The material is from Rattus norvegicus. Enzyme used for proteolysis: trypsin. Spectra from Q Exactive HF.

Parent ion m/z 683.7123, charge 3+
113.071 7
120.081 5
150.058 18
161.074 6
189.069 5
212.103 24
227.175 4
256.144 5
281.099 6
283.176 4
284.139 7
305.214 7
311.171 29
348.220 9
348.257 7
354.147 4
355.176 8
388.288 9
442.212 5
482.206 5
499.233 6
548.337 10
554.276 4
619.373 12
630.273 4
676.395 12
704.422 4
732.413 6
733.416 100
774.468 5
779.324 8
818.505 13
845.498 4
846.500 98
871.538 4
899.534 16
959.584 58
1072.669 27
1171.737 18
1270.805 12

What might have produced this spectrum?
#1 (tmtpro)-SGVAGGILLVVPNVMGMM (99%)

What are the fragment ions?
y1 150.058, y2 281.099, y7 779.324, b3 548.337, b4 619.373, b5 676.395, b6 733.416, b7 846.500, b8 959.584, b9 1072.669, b10 1171.737, b11 1270.805, a7 818.505, internal MG-CO 161.074, internal MG 189.069, internal PN 212.103, internal IL 227.175, internal VPN 311.171, internal PNVM 442.212, internal PNVMG 499.233, internal PNVMGM 630.273, whole tag 305.214

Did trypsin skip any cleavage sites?
No, none.

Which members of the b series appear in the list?
b3, b4, b5, b6, b7, b8, b9, b10 and b11.

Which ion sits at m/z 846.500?
The ion at m/z 846.500 is b7, corresponding to the first 7 residues (SGVAGGI), charge 1+.

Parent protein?
Glutaminase kidney isoform, mitochondrial (Gls, P13264), residues 487 to 504.